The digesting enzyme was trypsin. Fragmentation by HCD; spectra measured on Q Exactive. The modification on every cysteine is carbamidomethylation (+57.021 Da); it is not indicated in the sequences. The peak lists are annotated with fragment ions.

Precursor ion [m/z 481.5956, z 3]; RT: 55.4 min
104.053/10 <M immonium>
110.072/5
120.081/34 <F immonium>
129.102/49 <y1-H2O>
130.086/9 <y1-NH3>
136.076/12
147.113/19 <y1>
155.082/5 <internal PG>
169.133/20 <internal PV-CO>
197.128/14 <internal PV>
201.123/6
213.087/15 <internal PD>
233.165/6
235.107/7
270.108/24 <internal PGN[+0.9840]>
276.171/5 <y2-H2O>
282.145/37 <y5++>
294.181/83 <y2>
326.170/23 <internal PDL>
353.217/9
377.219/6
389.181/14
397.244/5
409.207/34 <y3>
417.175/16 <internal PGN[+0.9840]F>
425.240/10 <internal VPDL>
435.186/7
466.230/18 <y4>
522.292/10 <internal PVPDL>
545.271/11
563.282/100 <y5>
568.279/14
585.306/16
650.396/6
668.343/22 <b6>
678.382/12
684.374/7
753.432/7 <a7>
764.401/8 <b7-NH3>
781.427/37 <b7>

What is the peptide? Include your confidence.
{"MKPVPDLVPGN[+0.9840]FK": "firm"}